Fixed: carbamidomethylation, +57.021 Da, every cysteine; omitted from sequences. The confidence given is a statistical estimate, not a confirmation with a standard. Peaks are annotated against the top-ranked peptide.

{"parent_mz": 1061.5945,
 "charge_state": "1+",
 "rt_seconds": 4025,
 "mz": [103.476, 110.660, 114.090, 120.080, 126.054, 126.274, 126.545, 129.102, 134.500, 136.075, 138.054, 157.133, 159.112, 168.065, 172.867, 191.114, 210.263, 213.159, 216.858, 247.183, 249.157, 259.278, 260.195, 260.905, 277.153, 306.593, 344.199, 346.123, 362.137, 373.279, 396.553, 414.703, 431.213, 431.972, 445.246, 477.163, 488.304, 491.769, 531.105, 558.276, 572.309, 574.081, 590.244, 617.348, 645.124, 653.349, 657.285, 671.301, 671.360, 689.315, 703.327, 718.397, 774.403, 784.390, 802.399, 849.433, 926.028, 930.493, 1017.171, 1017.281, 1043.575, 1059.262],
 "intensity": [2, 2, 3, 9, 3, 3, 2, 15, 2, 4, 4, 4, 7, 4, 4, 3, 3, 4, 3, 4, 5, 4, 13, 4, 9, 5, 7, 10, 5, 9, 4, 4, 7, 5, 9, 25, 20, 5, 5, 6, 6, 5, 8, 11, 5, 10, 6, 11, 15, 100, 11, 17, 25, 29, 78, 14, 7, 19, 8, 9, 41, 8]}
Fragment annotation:
ion	m/z
y2	260.195
y3	373.279
y4	488.304
y5	617.348
y6	718.397
y7	849.433
b2	213.159
b3	344.199
b4	445.246
b6	689.315
b7	802.399
b8	930.493
y1-H2O	114.090
b6-H2O	671.301
b7-H2O	784.390
a7	774.403
p-H2O	1043.575
TED internal	346.123
MTE internal	362.137
MTED internal	477.163
Leading candidate: VLMTEDIKL
How sure: 0.99
Formula: C47H84N10O15S; Mass error: +3.2 ppm; Explained intensity: 65%; Bonds covered: 7 of 8; Measured neutral mass: 1060.587 Da; Residues whose order the peaks leave open: V1-L2

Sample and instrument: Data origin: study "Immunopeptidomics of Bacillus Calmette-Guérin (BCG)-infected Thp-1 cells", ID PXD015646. Conditions of this sample: organism: Homo sapiens infected with Mycobacterium bovis BCG; strain: THP-1; material: macrophage-like cells (PMA-differentiated); treatment: infection with BCG-GFP; extract: HLA class I-bound peptides (W6/32 immunoprecipitation); fraction: pooled even HPLC fractions. The samples were not digested with a protease. Tandem mass spectra were obtained on Orbitrap Fusion Lumos.